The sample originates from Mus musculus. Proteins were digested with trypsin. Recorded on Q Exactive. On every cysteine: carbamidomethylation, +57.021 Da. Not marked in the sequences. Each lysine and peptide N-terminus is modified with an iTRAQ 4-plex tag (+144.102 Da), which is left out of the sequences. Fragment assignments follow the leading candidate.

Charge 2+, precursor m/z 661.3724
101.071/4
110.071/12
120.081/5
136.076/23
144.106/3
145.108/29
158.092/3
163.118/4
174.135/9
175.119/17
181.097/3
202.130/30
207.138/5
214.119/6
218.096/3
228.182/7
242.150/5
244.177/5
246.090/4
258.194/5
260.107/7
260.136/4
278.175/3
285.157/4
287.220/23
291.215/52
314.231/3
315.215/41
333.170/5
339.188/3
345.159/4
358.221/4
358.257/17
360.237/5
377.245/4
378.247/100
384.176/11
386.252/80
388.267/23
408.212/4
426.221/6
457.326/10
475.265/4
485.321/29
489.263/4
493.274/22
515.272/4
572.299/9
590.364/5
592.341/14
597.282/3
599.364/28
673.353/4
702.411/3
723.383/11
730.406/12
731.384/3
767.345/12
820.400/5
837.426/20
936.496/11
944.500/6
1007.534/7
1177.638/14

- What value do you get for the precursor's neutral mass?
  1320.730 Da, which is the difference m/z − 1.00728 multiplied by 2.

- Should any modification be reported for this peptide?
  The answer is no.

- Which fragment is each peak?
  291.215 y1 +K
378.247 y2 +S
493.274 y3 +D
592.341 y4 +V
723.383 y5 +M
837.426 y6 +N
936.496 y7 +V
1007.534 y8 +A
202.130 b1 +G
315.215 b2 +L
386.252 b3 +A
485.321 b4 +V
599.364 b5 +N
730.406 b6 +M
944.500 b8 +VD
360.237 y2-H2O
475.265 y3-H2O
820.400 y6-NH3
174.135 a1
287.220 a2
358.257 a3
457.326 a4
702.411 a6
214.119 int(VN)
218.096 int(NM-CO)
246.090 int(NM)
285.157 int(AVN)
345.159 int(VNM)
145.108 whole tag

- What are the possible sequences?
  {"GLAVNMVDSK": "99%"}